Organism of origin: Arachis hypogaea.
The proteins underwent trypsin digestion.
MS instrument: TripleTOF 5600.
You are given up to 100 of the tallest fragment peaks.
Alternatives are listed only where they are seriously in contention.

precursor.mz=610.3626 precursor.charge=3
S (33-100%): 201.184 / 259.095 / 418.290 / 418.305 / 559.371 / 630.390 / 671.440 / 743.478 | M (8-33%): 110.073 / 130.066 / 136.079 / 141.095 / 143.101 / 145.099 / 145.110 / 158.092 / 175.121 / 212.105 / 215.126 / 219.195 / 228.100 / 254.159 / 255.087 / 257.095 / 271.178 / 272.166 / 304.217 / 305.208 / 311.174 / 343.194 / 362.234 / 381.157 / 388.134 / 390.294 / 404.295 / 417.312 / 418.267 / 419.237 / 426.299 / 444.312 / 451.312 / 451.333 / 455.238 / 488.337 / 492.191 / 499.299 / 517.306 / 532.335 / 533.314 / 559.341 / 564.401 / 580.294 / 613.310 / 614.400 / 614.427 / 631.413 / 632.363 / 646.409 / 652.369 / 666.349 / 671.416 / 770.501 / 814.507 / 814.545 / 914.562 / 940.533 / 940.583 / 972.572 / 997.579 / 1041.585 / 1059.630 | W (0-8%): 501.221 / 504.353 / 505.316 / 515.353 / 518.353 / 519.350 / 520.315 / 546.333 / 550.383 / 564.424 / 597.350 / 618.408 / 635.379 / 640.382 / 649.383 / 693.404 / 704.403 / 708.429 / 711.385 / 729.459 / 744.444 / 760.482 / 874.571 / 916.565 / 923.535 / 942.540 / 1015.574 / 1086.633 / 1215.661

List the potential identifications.
[+304.2054]-IPVGVSGTALAASLLR, 99%

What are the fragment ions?
y1-17 at 158.092, y1 at 175.121, y2-17 at 271.178, a1 at 390.294, b1 at 418.290, b2 at 515.353, b3 at 614.427, y6 at 630.390, y14-17(2+) at 649.383, b4 at 671.440, y7 at 743.478, b5 at 770.501, y8 at 814.507, b7 at 914.562, y10 at 972.572, b8-18 at 997.579, y11-18 at 1041.585, y11 at 1059.630, b9 at 1086.633

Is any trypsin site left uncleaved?
The peptide contains none.

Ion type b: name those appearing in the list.
b1, b2, b3, b4, b5, b7 and b9.

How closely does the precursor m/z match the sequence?
Referenced to the computed m/z of 610.3769, the error is -23.4 ppm.